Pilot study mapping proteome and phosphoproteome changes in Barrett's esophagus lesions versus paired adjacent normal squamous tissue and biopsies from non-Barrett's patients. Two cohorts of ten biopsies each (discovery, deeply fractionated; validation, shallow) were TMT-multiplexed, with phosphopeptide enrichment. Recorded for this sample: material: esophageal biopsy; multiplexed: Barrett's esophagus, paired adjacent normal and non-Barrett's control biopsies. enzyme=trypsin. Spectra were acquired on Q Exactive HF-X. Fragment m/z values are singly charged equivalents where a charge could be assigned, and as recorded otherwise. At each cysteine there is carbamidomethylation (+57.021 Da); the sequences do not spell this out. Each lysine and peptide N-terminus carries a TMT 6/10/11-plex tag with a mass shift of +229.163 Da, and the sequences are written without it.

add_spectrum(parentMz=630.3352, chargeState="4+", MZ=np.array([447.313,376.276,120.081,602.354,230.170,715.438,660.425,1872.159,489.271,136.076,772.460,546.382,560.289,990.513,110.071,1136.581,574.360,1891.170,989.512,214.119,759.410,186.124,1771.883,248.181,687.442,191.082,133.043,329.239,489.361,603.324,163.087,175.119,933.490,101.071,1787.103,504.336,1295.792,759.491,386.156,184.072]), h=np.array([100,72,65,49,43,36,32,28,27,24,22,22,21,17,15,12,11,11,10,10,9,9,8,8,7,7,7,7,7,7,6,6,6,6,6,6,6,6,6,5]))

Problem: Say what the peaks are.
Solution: 120.081 imm. F, 133.043 imm. C(cam), 136.076 imm. Y, 186.124 int(VN-CO), 214.119 int(VN), 230.170 tag ion, 329.239 b1, 376.276 y1, 447.313 y2, 489.271 b2, 546.382 y3, 574.360 a3, 602.354 b3, 660.425 y4, 687.442 a4, 715.438 b4, 759.491 y5, 772.460 b5, 989.512 b7, 1136.581 b8

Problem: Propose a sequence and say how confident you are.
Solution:
1. VCLIGCGFSTGYGSAVNVAK	99%